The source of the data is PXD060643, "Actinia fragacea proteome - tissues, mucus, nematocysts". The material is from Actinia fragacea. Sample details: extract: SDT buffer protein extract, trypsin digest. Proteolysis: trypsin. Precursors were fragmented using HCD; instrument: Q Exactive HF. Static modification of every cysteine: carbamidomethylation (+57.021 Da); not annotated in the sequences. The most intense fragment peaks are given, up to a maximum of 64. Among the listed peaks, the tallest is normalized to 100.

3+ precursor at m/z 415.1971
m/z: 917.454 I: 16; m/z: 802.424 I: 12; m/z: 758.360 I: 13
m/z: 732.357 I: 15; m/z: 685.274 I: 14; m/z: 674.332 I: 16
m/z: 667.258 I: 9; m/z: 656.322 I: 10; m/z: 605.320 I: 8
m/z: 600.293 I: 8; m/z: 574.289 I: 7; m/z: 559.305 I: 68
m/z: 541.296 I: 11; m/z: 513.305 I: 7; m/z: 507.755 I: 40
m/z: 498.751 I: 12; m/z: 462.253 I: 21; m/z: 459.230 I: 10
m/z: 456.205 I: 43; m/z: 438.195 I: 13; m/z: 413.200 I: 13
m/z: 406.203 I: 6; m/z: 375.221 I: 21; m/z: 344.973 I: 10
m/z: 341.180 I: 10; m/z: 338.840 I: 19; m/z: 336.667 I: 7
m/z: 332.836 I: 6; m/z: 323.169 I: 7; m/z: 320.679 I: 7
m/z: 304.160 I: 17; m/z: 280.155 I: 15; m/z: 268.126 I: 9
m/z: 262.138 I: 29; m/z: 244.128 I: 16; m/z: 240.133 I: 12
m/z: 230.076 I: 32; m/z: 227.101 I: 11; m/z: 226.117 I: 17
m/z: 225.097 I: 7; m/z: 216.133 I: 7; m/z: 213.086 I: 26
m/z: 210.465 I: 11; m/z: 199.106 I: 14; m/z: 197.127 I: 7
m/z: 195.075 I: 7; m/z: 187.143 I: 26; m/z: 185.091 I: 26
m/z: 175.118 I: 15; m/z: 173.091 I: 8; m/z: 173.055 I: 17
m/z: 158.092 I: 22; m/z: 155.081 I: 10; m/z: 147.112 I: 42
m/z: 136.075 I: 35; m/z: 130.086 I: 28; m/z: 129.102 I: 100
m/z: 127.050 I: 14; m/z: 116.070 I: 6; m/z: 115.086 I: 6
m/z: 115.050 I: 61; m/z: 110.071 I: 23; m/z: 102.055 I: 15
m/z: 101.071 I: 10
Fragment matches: 115.050 = b2; 129.102 = y1-H2O; 130.086 = y1-NH3; 147.112 = y1; 173.055 = internal GD; 185.091 = internal PS; 213.086 = internal DP; 230.076 = b3; 244.128 = y2-H2O; 262.138 = y2; 280.155 = y5++; 338.840 = y9+++; 341.180 = internal PDK; 375.221 = y3; 413.200 = internal DPSL; 456.205 = internal DPDK; 459.230 = y8++; 462.253 = y4; 498.751 = y9-H2O++; 507.755 = y9++; 541.296 = y5-H2O; 559.305 = y5; 656.322 = y6-H2O; 667.258 = b7-H2O; 674.332 = y6; 685.274 = b7; 802.424 = y7; 917.454 = y8
Call: GGDPDKDPSLDK [99%]
Modifications: none; Intensity explained: 64%; Backbone bonds with an ion: 10 of 11; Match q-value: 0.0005; Protein match: NADH dehydrogenase [ubiquinone] 1 beta subcomplex subunit 8, mitochondrial-like (LOC116288201, A0A6P8HE19); Protein positions: 167-178; Neutral mass: 1242.569 Da; Order not fixed by the main ion series: none